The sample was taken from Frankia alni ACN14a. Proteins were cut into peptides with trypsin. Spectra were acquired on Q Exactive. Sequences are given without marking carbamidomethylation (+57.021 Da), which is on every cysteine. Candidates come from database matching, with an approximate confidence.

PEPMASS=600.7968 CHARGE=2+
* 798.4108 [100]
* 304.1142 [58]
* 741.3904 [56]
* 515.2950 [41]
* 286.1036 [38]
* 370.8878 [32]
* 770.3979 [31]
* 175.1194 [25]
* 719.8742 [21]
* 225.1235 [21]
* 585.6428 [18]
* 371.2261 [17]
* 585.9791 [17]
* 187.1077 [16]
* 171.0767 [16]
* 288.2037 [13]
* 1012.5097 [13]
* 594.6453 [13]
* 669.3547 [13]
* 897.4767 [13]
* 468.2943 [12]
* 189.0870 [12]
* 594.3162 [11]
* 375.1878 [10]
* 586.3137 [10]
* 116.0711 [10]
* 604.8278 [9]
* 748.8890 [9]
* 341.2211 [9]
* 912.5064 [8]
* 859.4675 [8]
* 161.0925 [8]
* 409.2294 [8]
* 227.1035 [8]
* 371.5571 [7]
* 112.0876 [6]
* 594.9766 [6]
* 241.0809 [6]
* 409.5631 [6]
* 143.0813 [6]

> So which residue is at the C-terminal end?
R = arginine.

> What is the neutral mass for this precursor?
1199.579 Da, calculated as (m/z − 1.00728) × 2.

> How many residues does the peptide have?
12 amino acid residues.

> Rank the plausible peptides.
STDVGPEPVSGR (high)

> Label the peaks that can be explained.
112.0876	immonium R-NH3
161.0925	a(2)+
171.0767	b(2)-H2O+
175.1194	y(1)+
187.1077	int VS
189.0870	b(2)+
227.1035	int PE
286.1036	b(3)-H2O+
304.1142	b(3)+
515.2950	y(5)+
741.3904	y(7)+
798.4108	y(8)+
897.4767	y(9)+
1012.5097	y(10)+

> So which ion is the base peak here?
The identity of the m/z 798.4108 peak is y(8)+: the last 8 residues (GPEPVSGR), charge 1+.